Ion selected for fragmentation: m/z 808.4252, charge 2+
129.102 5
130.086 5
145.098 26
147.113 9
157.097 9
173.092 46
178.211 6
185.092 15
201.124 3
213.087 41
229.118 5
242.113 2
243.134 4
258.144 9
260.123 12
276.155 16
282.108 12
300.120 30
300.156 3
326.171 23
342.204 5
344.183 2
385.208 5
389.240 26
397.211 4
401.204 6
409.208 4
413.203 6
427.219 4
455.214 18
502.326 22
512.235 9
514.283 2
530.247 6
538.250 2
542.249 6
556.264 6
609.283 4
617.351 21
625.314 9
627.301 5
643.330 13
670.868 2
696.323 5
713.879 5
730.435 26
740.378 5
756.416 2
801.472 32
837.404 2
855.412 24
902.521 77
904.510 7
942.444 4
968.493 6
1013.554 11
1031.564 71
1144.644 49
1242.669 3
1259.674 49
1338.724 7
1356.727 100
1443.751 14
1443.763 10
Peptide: TASPDLETALDILEK, probability 99%
Mods: none; Chemical formula: C70H118N16O27; Theoretical neutral mass: 1614.8352 Da; Precursor mass error: +0.4 ppm; Explained intensity: 85%; Organism: Trichoplusia ni; Order taken from the database: T1-A2
Fragment ions: y1 (147.11), y2 (276.16), y3 (389.24), y4 (502.33), y5 (617.35), y6 (730.44), y7 (801.47), y8 (902.52), y9 (1031.56), y10 (1144.64), y11 (1259.67), y12 (1356.73), y13 (1443.76), b2 (173.09), b3 (260.12), y1-H2O (129.10), y1-NH3 (130.09), y2-H2O (258.14), y9-H2O (1013.55), y12-H2O (1338.72), b3-H2O (242.11), b7-H2O (696.32), a2 (145.10), int. SP-CO (157.10), int. SP (185.09), int. DL-CO (201.12), int. PD (213.09), int. DL (229.12), int. LE (243.13), int. SPD-H2O (282.11), int. SPD (300.12), int. ALD (300.16), int. PDL (326.17), int. LDI (342.20), int. LET (344.18), int. TALD (401.20), int. SPDL (413.20), int. PDLE (455.21), int. PDLET (556.26), int. PDLETA (627.30)

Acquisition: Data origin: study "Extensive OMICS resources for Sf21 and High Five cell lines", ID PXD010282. The study covers Spodoptera frugiperda and Trichoplusia ni. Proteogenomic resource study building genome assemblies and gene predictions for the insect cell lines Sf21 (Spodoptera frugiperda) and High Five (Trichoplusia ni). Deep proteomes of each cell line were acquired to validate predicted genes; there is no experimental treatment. Proteolysis was carried out with trypsin. Fragments with a clear isotope pattern were recalculated as singly charged ions.